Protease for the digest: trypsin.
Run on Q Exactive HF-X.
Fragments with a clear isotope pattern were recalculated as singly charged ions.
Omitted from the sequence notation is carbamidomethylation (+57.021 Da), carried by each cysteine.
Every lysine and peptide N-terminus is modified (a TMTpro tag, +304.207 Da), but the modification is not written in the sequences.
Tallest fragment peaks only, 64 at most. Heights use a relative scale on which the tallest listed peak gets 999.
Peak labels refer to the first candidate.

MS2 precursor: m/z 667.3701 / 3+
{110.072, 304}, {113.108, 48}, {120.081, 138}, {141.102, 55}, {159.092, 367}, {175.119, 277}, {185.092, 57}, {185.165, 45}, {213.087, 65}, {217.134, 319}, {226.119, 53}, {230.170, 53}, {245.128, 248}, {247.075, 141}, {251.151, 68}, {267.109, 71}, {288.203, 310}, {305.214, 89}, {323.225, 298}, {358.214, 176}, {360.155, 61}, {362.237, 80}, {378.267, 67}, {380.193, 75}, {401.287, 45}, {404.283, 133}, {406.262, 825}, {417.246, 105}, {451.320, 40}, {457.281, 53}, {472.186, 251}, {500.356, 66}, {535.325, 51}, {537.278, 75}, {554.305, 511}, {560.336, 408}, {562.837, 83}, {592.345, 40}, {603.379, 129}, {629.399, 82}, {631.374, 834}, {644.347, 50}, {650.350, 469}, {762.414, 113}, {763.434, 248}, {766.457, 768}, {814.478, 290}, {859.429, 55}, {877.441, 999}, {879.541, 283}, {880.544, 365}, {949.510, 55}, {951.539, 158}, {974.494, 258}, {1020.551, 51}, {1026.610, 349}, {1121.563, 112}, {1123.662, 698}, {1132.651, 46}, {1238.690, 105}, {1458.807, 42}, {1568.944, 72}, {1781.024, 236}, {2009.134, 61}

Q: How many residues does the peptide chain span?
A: Peptide length = 15 residues.

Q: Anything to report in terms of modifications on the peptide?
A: Yes, it carries deamidation on Q13.

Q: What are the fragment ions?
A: 175.119 [y1]; 288.203 [y2]; 417.246 [y3]; 554.305 [y4]; 766.457 [y6]; 879.541 [y7]; 1026.610 [y8]; 1123.662 [y9]; 1238.690 [y10]; 406.262 [b1]; 560.336 [b3]; 631.374 [b4]; 762.414 [b5]; 877.441 [b6]; 974.494 [b7]; 1121.563 [b8]; 537.278 [y4-NH3]; 859.429 [b6-H2O]; 378.267 [a1]; 603.379 [a4]; 185.092 [int. DP-CO]; 213.087 [int. DP]; 217.134 [int. PF-CO]; 226.119 [int. PGA]; 245.128 [int. PF]; 247.075 [int. MD]; 251.151 [int. LH]; 267.109 [int. HQ[+0.9840]]; 358.214 [int. PFL]; 360.155 [int. DPF]; 380.193 [int. LHQ[+0.9840]]; 457.281 [int. PFLV]; 472.186 [int. PGAMD]; 110.072 [H immonium]; 120.081 [F immonium]; 305.214 [cleaved tag]

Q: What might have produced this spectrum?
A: TPGAMDPFLVLHQ[+0.9840]LR [99%]

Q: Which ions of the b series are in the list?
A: b1, b3, b4, b5, b6, b7 and b8.

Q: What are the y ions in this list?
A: y1, y2, y3, y4, y6, y7, y8, y9 and y10.